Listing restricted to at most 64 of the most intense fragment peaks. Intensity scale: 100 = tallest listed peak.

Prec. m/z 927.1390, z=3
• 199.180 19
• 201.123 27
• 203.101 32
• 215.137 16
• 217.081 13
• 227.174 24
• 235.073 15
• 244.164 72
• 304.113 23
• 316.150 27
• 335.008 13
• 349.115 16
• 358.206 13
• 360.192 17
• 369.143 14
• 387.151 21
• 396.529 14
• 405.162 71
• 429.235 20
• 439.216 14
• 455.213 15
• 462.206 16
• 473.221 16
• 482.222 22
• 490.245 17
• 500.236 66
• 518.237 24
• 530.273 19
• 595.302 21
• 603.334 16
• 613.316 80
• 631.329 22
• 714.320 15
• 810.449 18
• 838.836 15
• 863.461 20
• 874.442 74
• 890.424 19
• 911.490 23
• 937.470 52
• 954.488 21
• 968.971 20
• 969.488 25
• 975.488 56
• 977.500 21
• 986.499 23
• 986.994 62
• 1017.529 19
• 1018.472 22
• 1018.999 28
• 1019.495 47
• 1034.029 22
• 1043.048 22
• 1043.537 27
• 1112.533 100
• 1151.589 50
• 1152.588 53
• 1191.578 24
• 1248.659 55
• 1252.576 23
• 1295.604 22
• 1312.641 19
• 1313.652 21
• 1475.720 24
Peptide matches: {"TTSDLLIVM(+15.99)SNLYSLHTGALQM(+15.99)NPK": "confident"}
Formula: C120H199N31O40S2; Theoretical neutral mass: 2778.3932 Da; Error: +0.7 ppm; Share of listed intensity explained: 52%; Protein: UTP--glucose-1-phosphate uridylyltransferase (MEDL_63916, A0A8S3VF90); Location: 339-363; Protein's organism: Mytilus edulis; Precursor neutral mass: 2778.395 Da
Marked peaks: 203.101 [b2], 244.164 [y2], 304.113 [internal TSD], 316.150 [internal SDL], 349.115 [internal M(+15.99)SN], 358.206 [y3], 360.192 [internal IVM(+15.99)], 387.151 [b4-H2O], 405.162 [b4], 429.235 [internal SDLL], 490.245 [a5], 500.236 [b5-H2O], 518.237 [b5], 603.334 [a6], 613.316 [y11++], 631.329 [b6], 874.442 [y8], 911.490 [y9-CH4SO], 968.971 [y17++], 975.488 [y9], 1017.529 [b19++], 1112.533 [y10], 1191.578 [b11], 1248.659 [y12-CH4SO], 1312.641 [y12], 1313.652 [y12 13C], 1475.720 [y13]

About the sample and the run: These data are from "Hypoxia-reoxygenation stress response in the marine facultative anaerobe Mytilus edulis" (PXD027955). The sample was prepared from Mytilus edulis. Proteins were digested with trypsin. The peptides were measured on Q Exactive.